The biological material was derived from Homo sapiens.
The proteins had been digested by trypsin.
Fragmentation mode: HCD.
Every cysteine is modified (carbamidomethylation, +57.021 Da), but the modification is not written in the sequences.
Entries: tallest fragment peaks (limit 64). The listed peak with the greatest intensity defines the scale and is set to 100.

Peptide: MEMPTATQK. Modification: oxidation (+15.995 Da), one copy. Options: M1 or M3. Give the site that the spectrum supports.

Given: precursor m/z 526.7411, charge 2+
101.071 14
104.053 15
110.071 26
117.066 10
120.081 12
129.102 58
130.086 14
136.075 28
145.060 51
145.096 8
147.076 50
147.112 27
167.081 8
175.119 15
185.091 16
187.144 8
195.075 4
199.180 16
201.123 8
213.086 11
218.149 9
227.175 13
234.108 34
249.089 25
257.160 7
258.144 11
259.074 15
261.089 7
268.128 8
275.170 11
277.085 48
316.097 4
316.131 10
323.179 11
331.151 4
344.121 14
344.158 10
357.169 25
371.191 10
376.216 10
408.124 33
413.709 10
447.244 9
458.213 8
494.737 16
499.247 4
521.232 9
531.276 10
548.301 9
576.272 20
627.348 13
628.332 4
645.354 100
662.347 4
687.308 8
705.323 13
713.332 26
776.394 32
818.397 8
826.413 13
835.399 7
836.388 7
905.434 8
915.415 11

b2 at 277.085, y7 at 776.394 and y8 at 905.434 can be matched with the modification on M1, but not with it on M3. The residue carrying it is M1: M(ox)EMPTATQK.

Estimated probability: 0.99
Assigned peaks:
imm Q 101.071
imm M 104.053
y1-H2O 129.102
y1-NH3 130.086
y1 147.112
b2-CH4SO 213.086
a2 249.089
y2-H2O 257.160
y2-NH3 258.144
b2-H2O 259.074
y2 275.170
b2 277.085
y6^2 323.179
internal PTAT 371.191
y3 376.216
b3 408.124
precursor-CH4SO^2 494.737
internal PTATQ 499.247
y5-NH3 531.276
y5 548.301
y6-H2O 627.348
y6-NH3 628.332
y6 645.354
y7 776.394
y8 905.434